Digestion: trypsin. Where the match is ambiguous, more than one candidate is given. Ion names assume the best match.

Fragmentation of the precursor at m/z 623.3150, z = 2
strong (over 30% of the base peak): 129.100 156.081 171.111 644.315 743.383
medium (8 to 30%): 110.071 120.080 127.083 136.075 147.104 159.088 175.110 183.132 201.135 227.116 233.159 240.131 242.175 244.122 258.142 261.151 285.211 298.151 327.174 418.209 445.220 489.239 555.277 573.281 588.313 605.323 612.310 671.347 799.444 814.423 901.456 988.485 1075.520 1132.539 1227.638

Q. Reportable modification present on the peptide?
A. No, nothing to report.

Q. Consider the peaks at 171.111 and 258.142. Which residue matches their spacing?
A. Difference 87.031, in line with serine (S) (residue mass 87.032).

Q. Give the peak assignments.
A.
110.071,imm(H)
120.080,imm(F)
171.111,b2+
227.116,y2+
240.131,b3-H2O+
258.142,b3+
298.151,y3+
418.209,int(AQFA)
445.220,y4+
573.281,y5+
644.315,y6+
743.383,y7+
814.423,y8+
901.456,y9+
988.485,y10+
1075.520,y11+
1132.539,y12+

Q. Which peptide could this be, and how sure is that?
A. IGSSSAVAQFAAH
Estimated confidence: 99%
Competing matches: none in contention

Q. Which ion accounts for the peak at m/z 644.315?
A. The signal at m/z 644.315 is annotated y6+: the last 6 residues (AQFAAH), charge 1+.